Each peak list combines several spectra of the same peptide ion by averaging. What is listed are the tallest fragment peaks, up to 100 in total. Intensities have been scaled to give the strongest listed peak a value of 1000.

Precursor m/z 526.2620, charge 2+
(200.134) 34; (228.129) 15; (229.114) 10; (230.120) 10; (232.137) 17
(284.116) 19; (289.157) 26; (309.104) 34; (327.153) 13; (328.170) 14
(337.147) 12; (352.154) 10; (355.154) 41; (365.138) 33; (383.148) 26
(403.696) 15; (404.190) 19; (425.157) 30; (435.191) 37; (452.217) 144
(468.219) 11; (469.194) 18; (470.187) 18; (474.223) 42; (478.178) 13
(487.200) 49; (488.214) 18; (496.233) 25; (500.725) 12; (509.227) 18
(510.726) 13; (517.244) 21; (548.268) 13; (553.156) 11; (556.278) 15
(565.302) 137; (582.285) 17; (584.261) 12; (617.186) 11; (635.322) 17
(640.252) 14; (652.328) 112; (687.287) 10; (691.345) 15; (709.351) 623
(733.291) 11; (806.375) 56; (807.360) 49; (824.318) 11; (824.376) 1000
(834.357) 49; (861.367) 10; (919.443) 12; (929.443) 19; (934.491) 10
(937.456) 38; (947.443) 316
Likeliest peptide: NLDGSLYGGR (firm, 99%)
Elemental formula: C44H70N14O16
Calculated monoisotopic mass: 1050.5094 Da
Explained intensity: 73%
Backbone bonds with an ion: 8 of 9
Residues whose order the peaks leave open: G9-R10
Annotation: 200.134 a2; 228.129 b2; 229.114 int. LD; 232.137 y2; 289.157 y3; 383.148 b4-NH3; 435.191 y4-NH3; 452.217 y4; 469.194 b5-H2O; 470.187 b5-NH3; 487.200 b5; 517.244 prec-H2O++; 548.268 y5-NH3; 565.302 y5; 582.285 b6-H2O; 652.328 y6; 691.345 y7-H2O; 709.351 y7; 806.375 y8-H2O; 807.360 y8-NH3; 824.376 y8; 919.443 y9-H2O; 937.456 y9

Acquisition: Taxon: Zea mays. MS2 fragmentation method: CID.